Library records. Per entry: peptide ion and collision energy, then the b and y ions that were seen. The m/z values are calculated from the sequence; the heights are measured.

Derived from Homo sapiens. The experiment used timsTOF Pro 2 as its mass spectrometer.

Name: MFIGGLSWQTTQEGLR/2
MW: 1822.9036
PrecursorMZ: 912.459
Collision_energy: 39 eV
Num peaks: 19
279.1162 63 b2
392.2002 63 b3
449.2217 87 b4
474.2671 12 y4
506.2432 84 b5
602.3256 51 y5
619.3272 52 b6
703.3734 70 y6
706.3593 55 b7
804.4210 70 y7
892.4386 62 b8
932.4796 50 y8
1020.4971 73 b9
1118.5590 27 y9
1205.5909 100 y10
1222.5925 23 b11
1318.6750 63 y11
1375.6964 11 y12
1432.7179 13 y13

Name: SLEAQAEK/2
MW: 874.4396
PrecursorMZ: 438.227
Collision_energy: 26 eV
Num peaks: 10
276.1554 4 y2
330.1660 22 b3
347.1925 15 y3
401.2031 12 b4
475.2511 11 y4
529.2617 12 b5
546.2882 23 y5
675.3308 100 y6
729.3414 7 b7
788.4149 21 y7

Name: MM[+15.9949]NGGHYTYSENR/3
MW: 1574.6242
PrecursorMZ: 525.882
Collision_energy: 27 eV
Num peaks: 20
279.0832 37 b2
289.1619 41 y2
404.1493 38 b7^2+
418.2045 58 y3
466.7090 36 y7^2+
505.2365 48 y4
507.1690 16 b5
535.2385 34 y8^2+
563.7493 39 y9^2+
592.2599 61 y10^2+
644.2279 26 b6
644.2421 30 b11^2+
649.2814 100 y11^2+
668.2998 56 y5
722.7991 79 y12^2+
769.3475 31 y6
932.4108 60 y7
1069.4697 46 y8
1071.4022 13 b9
1183.5127 23 y10

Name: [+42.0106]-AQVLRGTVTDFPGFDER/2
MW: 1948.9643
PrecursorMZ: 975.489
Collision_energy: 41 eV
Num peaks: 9
242.1135 100 b2
304.1616 15 y2
610.3671 64 b5
720.3311 34 y6
867.3995 14 y7
982.4265 59 y8
1182.5426 52 y10
1230.6477 27 b11
1340.6117 12 y12

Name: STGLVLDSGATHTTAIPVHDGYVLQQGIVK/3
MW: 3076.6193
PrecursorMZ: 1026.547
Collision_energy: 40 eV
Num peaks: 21
359.1925 51 b4
416.2867 91 y4
458.2609 41 b5
571.3450 47 b6
686.3719 54 b7
776.9277 41 y14^2+
830.4254 42 b9
833.4698 100 y15^2+
861.4570 66 b18^2+
884.5564 48 y8
901.4625 57 b10
929.9865 23 b19^2+
987.5000 60 b20^2+
1002.5102 25 b11
1038.5654 27 y19^2+
1104.6411 42 y10
1196.6346 58 y23^2+
1254.1481 36 y24^2+
1310.6901 22 y25^2+
1356.7271 10 y12
1360.1880 24 b27^2+

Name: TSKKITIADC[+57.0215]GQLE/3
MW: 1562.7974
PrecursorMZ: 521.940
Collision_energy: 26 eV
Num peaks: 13
261.1445 42 y2
445.2769 32 b4
558.3610 48 b5
559.7974 56 b10^2+
588.3081 54 b11^2+
652.3373 100 b12^2+
659.4086 33 b6
708.8794 58 b13^2+
772.4927 54 b7
843.5298 41 b8
958.5568 33 b9
1175.6089 31 b11
1303.6675 6 b12

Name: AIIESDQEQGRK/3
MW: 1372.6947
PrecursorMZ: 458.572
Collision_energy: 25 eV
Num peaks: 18
298.2125 11 b3
360.2354 13 y3
373.2012 17 y6^2+
427.2551 10 b4
430.7147 12 y7^2+
474.2307 28 y8^2+
488.2939 13 y4
538.7520 45 y9^2+
595.2940 100 y10^2+
614.3018 9 b11^2+
617.3365 23 y5
651.8361 15 y11^2+
745.3951 12 y6
757.3727 7 b7
860.4221 18 y7
947.4541 24 y8
1076.4967 5 y9
1189.5808 8 y10

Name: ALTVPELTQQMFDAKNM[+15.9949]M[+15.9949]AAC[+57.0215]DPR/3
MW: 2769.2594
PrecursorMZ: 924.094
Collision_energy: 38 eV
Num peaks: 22
272.1717 53 y2
286.1761 44 b3
385.2445 47 b4
387.1987 36 y3
549.2123 61 y9^2+
611.3399 6 b6
618.2664 27 y5
648.7783 48 y11^2+
689.3035 27 y6
706.2918 46 y12^2+
724.4240 39 b7
779.8260 51 y13^2+
836.3389 6 y7
909.3755 53 y15^2+
953.5302 23 b9
1023.9286 37 y17^2+
1144.9919 31 y19^2+
1193.5183 100 y20^2+
1243.0526 77 y21^2+
1250.0548 45 b22^2+
1293.5764 43 y22^2+
1359.6978 25 b12

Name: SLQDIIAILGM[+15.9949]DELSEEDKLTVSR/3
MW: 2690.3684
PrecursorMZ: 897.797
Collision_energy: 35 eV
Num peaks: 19
329.1819 68 b3
444.2089 62 b4
557.2930 10 b5
582.2988 65 y10^2+
670.3770 78 b6
741.4141 43 b7
834.3932 76 y14^2+
854.4982 50 b8
862.9040 37 y15^2+
919.4460 35 y16^2+
967.5823 23 b9
975.9880 23 y17^2+
1011.5066 100 y18^2+
1024.6038 37 b10
1068.0487 83 y19^2+
1115.5616 48 b20^2+
1163.5902 9 y10
1182.1041 66 y21^2+
1246.1334 10 y22^2+

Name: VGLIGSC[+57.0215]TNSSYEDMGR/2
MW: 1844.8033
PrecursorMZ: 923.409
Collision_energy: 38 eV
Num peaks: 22
232.1404 50 y2
270.1812 63 b3
363.1809 60 y3
383.2653 44 b4
440.2867 62 b5
478.2079 100 y4
527.3188 50 b6
607.2504 43 y5
687.3494 52 b7
770.3138 74 y6
788.3971 62 b8
857.3458 60 y7
902.4400 50 b9
944.3778 54 y8
989.4720 10 b10
1058.4208 46 y9
1159.4684 44 y10
1239.5674 41 b12
1319.4990 58 y11
1406.5311 39 y12
1463.5526 79 y13
1614.6775 39 b15

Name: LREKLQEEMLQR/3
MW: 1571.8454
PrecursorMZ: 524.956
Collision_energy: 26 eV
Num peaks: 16
303.1775 36 y2
384.7400 37 b6^2+
399.2350 28 b3
416.2616 39 y3
449.2613 27 b7^2+
527.3300 39 b4
547.3021 18 y4
640.4141 22 b5
676.3447 100 y5
699.8741 29 b11^2+
730.3879 34 y11^2+
768.4727 46 b6
805.3873 40 y6
897.5153 11 b7
933.4459 19 y7
1026.5579 21 b8

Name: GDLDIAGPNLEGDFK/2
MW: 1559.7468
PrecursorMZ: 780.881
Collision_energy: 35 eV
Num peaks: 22
286.1397 76 b3
294.1812 35 y2
401.1667 100 b4
409.2082 26 y3
466.2296 42 y4
514.2507 65 b5
585.2878 45 b6
595.2722 50 y5
642.3093 44 b7
708.3563 20 y6
822.3992 15 y7
853.4050 36 b9
919.4520 41 y8
966.4891 25 b10
976.4734 74 y9
1047.5105 76 y10
1095.5317 21 b11
1160.5946 33 y11
1267.5801 33 b13
1275.6216 31 y12
1388.7056 6 y13
1414.6486 35 b14

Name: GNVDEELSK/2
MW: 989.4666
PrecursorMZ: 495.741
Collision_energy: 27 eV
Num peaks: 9
234.1448 20 y2
271.1401 7 b3
347.2289 12 y3
386.1670 3 b4
476.2715 20 y4
605.3141 34 y5
644.2522 8 b6
720.3410 100 y6
819.4094 44 y7

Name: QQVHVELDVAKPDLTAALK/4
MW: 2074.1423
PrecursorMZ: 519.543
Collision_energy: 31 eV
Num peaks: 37
257.1244 10 b2
260.1969 9 y2
331.2340 25 y3
356.1928 10 b3
361.1850 7 b6^2+
366.2185 8 y7^2+
402.2711 18 y4
414.7449 23 y8^2+
417.7271 9 b7^2+
475.2405 27 b8^2+
478.7924 9 y9^2+
493.2518 8 b4
503.3188 19 y5
514.3110 6 y10^2+
524.7747 7 b9^2+
563.8452 13 y11^2+
592.3202 18 b5
616.4028 22 y6
621.3586 21 y12^2+
677.9006 11 y13^2+
721.3628 12 b6
731.4298 30 y7
742.4219 28 y14^2+
786.9227 7 b14^2+
791.9562 10 y15^2+
828.4825 100 y8
834.4468 8 b7
837.4465 9 b15^2+
860.4856 8 y16^2+
949.4738 16 b8
956.5775 16 y9
1027.6146 11 y10
1048.5422 3 b9
1119.5793 3 b10
1126.6830 1 y11
1241.7100 2 y12
1483.8367 8 y14